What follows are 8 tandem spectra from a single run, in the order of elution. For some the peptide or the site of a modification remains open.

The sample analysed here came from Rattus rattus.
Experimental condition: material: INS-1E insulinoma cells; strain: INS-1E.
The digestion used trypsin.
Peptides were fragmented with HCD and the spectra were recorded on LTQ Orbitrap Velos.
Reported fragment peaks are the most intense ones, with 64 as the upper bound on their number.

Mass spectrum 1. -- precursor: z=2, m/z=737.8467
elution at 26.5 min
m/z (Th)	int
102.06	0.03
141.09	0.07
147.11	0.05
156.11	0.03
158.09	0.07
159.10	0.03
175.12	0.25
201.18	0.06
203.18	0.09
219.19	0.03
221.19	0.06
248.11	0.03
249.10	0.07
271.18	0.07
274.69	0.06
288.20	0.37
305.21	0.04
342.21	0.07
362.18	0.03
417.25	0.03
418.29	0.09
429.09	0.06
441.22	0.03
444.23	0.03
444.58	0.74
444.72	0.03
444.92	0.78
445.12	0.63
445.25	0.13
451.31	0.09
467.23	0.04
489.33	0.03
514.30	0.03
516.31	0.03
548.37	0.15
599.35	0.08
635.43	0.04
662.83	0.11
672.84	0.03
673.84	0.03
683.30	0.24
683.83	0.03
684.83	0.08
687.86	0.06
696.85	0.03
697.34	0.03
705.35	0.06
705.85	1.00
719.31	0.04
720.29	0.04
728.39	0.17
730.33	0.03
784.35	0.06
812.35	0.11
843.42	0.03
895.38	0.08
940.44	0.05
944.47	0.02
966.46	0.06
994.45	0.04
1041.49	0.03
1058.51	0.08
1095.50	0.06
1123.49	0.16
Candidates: not identified

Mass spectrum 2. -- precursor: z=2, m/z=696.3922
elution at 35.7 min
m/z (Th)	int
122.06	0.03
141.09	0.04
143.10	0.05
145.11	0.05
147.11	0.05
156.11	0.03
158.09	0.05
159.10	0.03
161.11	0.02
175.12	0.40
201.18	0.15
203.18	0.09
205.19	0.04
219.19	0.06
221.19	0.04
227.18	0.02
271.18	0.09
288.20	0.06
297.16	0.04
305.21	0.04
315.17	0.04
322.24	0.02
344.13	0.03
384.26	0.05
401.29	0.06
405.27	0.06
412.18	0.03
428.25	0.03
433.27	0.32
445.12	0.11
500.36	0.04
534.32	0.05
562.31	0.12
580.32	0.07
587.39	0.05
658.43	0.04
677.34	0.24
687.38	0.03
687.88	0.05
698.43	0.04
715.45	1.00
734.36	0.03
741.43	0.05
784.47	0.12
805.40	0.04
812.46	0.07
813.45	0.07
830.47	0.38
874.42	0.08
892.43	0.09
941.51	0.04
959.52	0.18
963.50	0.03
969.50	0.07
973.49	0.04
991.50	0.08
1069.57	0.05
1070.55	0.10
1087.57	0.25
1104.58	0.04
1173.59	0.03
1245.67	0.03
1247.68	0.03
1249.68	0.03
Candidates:
1. [+304.2054]-QQPAGRAGFR, probability 0.60
2. [+304.2054]-EQGESRILR, probability 0.10
More than one sequence is compatible with the scan.
Annotation, taking the likeliest candidate: 175.12 y1; 959.52 y9; 433.27 b1; 158.09 y1-NH3; 405.27 a1; 687.38 prec-H2O++; 687.88 prec-NH3++; 305.21 intact tag

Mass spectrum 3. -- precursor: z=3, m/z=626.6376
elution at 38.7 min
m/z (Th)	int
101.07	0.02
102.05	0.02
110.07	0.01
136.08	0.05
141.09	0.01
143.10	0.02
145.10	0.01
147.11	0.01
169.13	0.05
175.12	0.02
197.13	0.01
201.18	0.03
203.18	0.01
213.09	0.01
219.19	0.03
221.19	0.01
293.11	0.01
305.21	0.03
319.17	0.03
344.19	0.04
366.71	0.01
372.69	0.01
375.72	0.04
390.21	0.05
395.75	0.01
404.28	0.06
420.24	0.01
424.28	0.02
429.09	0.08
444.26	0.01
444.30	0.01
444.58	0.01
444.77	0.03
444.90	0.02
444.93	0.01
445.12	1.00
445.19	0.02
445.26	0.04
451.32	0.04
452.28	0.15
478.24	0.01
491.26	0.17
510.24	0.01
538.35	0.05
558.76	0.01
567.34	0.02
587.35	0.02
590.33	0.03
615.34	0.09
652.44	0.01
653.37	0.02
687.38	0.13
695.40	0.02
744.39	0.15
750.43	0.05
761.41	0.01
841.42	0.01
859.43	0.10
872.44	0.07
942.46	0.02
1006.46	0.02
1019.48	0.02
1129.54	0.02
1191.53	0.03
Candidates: unknown

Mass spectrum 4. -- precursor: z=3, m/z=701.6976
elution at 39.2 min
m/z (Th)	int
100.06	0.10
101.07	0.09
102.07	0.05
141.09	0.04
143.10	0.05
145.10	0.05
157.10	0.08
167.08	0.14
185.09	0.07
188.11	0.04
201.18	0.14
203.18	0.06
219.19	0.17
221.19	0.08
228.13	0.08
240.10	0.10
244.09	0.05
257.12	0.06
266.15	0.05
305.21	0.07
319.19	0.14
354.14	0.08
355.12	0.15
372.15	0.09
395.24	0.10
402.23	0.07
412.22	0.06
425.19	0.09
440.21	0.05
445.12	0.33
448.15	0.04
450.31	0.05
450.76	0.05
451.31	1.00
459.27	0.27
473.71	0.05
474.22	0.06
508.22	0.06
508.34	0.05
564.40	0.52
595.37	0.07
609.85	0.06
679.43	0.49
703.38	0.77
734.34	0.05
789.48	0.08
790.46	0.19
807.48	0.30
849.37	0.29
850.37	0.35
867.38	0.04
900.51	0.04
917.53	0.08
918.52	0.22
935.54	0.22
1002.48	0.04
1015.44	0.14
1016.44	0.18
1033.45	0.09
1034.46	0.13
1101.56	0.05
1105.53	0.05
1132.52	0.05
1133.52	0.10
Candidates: no confident match

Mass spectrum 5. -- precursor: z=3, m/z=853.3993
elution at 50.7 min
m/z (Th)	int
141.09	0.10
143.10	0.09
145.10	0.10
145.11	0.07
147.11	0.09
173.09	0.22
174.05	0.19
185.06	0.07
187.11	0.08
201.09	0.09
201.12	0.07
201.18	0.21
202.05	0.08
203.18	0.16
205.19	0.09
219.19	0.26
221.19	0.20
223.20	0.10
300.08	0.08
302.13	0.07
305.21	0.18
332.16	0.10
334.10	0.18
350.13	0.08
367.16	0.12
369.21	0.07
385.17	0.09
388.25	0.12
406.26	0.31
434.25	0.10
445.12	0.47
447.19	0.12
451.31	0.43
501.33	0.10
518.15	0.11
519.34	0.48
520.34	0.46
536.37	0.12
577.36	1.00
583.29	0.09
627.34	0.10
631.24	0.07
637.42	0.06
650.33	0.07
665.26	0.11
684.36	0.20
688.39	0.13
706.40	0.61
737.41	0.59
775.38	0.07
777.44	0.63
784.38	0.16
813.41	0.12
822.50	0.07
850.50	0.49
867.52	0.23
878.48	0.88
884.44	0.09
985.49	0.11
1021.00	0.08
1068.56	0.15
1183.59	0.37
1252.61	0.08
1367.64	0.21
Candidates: none found

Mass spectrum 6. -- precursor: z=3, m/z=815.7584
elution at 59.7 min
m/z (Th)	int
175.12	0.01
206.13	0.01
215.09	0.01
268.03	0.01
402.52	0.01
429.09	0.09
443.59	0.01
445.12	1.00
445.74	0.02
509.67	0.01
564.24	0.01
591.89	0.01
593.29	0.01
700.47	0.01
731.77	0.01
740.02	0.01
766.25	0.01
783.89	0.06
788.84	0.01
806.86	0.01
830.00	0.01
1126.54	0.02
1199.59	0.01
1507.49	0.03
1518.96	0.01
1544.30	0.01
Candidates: no confident match

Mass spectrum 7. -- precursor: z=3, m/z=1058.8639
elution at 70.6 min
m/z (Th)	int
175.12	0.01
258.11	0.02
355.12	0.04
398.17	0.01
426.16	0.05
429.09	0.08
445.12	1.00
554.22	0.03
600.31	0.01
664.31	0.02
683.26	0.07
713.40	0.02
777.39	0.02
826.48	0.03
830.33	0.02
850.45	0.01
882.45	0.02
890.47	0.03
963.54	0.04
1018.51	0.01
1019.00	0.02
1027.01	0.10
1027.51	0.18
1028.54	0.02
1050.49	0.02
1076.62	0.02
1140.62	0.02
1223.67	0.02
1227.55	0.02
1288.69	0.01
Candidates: none found

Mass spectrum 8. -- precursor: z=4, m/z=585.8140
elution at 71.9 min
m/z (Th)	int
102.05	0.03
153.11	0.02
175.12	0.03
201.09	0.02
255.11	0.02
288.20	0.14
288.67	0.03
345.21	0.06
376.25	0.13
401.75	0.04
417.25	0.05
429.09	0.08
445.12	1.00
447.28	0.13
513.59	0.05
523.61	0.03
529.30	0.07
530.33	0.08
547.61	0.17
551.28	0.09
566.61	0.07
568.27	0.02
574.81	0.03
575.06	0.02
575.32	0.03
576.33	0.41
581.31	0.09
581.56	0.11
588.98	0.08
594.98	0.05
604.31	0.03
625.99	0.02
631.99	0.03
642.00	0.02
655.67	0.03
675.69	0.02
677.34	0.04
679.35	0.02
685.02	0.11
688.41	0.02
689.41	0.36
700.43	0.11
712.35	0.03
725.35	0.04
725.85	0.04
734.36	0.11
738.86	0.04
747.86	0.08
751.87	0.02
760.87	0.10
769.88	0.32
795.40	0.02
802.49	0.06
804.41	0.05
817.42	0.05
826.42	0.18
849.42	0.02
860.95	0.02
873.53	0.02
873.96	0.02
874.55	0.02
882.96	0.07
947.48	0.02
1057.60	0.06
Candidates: unknown